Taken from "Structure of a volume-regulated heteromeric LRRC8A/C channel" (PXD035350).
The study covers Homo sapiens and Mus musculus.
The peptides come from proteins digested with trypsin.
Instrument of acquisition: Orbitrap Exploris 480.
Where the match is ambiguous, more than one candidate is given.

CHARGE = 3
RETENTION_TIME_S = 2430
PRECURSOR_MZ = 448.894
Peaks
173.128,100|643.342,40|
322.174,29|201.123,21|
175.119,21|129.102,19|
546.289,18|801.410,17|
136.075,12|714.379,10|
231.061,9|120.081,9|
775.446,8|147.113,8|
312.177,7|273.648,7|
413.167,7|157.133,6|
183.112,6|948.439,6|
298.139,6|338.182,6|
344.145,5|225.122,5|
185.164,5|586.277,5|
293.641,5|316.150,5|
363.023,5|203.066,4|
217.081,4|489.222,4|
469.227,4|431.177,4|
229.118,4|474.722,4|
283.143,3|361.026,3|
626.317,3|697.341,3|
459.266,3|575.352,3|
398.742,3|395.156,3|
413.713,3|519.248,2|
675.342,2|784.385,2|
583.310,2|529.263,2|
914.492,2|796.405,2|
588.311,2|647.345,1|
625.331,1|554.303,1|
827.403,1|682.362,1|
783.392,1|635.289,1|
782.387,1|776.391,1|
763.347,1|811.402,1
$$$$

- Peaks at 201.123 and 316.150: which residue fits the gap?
  They sit 115.027 apart, and that matches aspartate (D) (residue mass 115.027).

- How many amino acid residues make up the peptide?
  Residues: 12.

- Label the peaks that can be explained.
  175.119 [y1 +R]; 312.177 [y2 +H]; 225.122 [y3++ +H]; 546.289 [y4 +P]; 273.648 [y4++]; 643.342 [y5 +P]; 322.174 [y5++]; 714.379 [y6 +A]; 801.410 [y7 +S]; 914.492 [y8 +L]; 201.123 [b2 +SL]; 316.150 [b3 +D]; 431.177 [b4 +D]; 529.263 [y4-NH3]; 626.317 [y5-NH3]; 784.385 [y7-NH3]; 183.112 [b2-H2O]; 298.139 [b3-H2O]; 413.167 [b4-H2O]; 173.128 [a2]; 203.066 [internal DD-CO]; 229.118 [internal LD]; 231.061 [internal DD]; 344.145 [internal LDD]; 469.227 [internal PPHH]

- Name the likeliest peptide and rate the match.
  - SLDDLSAPPHHR	99%
Probably co-isolated: VLAIGDEKDQTR (3+, m/z 448.91): 519.248 [y4]; 647.345 [y5]; 776.391 [y6]; 948.439 [y8]